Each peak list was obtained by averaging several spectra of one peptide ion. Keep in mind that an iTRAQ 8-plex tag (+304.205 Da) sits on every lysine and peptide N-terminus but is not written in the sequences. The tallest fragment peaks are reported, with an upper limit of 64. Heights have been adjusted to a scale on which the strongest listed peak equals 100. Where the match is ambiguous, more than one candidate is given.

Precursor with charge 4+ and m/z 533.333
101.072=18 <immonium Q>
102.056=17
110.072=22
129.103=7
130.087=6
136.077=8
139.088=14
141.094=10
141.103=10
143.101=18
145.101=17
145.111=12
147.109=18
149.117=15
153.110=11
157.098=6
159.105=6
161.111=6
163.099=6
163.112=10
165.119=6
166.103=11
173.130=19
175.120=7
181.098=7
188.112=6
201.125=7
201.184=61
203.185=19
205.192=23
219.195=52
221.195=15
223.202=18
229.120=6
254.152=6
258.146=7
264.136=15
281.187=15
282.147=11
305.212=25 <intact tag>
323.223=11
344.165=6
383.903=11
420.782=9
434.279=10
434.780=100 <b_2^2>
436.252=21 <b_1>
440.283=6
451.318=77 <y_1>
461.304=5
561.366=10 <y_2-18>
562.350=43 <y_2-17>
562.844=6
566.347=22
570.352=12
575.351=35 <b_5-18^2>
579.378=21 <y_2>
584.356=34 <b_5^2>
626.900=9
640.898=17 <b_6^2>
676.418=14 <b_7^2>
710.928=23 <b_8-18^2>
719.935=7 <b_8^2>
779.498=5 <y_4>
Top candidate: MKPTTIASLQK
Estimated confidence: 0.99
PTMs: only the fixed ones
Molecular formula: C74[13C]21H168N23[15N]3O25S
Calculated monoisotopic mass: 2129.3010 Da
Explained intensity: 41%
Bonds covered: 8 of 10
Order not shown by the fragments: P3-T5

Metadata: The sample was obtained from Escherichia coli. Tandem mass spectra were obtained by HCD.